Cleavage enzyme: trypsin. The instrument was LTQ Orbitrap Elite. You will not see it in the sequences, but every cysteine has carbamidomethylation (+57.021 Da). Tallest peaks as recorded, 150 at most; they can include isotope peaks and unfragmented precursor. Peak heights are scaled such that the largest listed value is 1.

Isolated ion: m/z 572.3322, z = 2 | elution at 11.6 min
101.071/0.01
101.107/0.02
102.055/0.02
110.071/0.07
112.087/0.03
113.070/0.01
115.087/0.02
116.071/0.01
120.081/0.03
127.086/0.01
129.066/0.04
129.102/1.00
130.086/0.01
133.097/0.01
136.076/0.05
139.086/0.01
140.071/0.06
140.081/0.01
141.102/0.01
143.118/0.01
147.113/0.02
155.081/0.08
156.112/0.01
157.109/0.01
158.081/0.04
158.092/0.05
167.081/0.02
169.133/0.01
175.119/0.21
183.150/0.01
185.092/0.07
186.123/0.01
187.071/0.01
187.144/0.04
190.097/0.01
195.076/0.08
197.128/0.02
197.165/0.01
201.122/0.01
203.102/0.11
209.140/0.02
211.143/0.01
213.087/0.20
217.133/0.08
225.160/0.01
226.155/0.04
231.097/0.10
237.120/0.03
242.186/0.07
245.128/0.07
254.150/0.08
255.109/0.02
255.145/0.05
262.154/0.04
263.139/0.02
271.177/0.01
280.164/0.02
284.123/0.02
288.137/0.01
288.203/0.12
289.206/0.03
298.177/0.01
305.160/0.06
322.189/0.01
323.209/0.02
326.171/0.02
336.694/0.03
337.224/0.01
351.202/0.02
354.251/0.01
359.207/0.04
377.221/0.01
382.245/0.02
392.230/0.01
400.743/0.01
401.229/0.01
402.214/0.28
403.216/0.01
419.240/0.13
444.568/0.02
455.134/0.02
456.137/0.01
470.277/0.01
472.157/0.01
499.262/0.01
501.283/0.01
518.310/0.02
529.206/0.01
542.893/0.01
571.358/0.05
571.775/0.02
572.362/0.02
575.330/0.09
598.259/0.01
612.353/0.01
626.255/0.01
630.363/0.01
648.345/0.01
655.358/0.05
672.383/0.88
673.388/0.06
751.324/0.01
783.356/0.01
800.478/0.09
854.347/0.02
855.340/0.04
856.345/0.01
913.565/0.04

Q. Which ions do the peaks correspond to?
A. immonium K at 101.107; a1 at 102.055; immonium R-NH3 at 112.087; immonium F at 120.081; PG-CO internal at 127.086; PG internal at 155.081; y1-H2O at 157.109; y1-NH3 at 158.092; VP-CO internal at 169.133; y1 at 175.119; VP internal at 197.128; a2 at 203.102; b2-H2O at 213.087; PF-CO internal at 217.133; KP internal at 226.155; b2 at 231.097; LK internal at 242.186; PF internal at 245.128; PGV internal at 254.150; y2-NH3 at 305.160; y2 at 322.189; b3-H2O at 326.171; y6(2+) at 336.694; PGVP internal at 351.202; KPGV internal at 382.245; y7-NH3(2+) at 392.230; y7(2+) at 400.743; y3-H2O at 401.229; y3-NH3 at 402.214; y3-NH3 isotope at 403.216; y3 at 419.240; y4-NH3 at 501.283; y4 at 518.310; y5 at 575.330; y6-NH3 at 655.358; y6 at 672.383; y6 isotope at 673.388; y7 at 800.478; y8 at 913.565

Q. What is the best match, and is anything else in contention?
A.
* ETLKPGVPFR (99%)

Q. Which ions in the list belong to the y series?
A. y1, y2, y3, y4, y5, y6, y7 and y8.

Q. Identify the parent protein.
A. Uncharacterized protein (CSKR_112396, A0A8T1M4H8, Clonorchis sinensis), residues 44 to 53.

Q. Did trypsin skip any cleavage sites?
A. Count: 0.